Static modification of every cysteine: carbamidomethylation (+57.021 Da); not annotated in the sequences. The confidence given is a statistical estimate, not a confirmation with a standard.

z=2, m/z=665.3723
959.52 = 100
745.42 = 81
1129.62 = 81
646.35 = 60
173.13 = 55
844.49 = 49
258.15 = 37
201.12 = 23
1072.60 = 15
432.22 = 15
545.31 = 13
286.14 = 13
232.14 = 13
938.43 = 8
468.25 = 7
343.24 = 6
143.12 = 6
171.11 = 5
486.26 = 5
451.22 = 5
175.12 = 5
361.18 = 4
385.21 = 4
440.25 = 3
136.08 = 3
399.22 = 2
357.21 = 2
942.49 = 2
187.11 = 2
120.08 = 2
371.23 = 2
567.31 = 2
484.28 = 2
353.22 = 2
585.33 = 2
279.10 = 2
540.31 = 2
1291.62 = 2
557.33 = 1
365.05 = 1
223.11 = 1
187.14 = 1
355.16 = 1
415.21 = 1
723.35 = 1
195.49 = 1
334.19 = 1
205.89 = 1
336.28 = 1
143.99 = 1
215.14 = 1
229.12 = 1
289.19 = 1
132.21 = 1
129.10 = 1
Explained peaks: int. LG-CO (143.12) | int. LG (171.11) | a_2 (173.13) | y_1 (175.12) | int. TL-CO (187.14) | b_2 (201.12) | int. TL (215.14) | y_2 (232.14) | b_3 (258.15) | int. GLD (286.14) | a_4 (343.24) | b_4-H2O (353.22) | y_3 (361.18) | b_4 (371.23) | int. GLDV (385.21) | int. LGLD (399.22) | y_4 (432.22) | b_5-H2O (468.25) | b_5 (486.26) | y_5 (545.31) | a_6 (557.33) | b_6-H2O (567.31) | b_6 (585.33) | y_6 (646.35) | y_7 (745.42) | y_8 (844.49) | y_9-NH3 (942.49) | y_9 (959.52) | y_10 (1072.60) | y_11 (1129.62)
Proposed peptide: SLGLDVVTLAEGR [99%]
Molecular formula: C57H100N16O20 | Calculated mass: 1328.7300 Da | Error: +0.1 ppm | Neutral mass: 1328.730 Da | Stretches of unproven order: S1-L2

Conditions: The study's record names Spodoptera frugiperda and Trichoplusia ni. Sample details: strain: High Five; material: cells; extract: tryptic peptides, high pH reversed-phase prefractionated; method: MaxQuant Andromeda peak list, HCD FTMS. The digesting enzyme was trypsin. These are deconvoluted peaks, so an ion of higher charge, the precursor included, can appear at its 1+ m/z.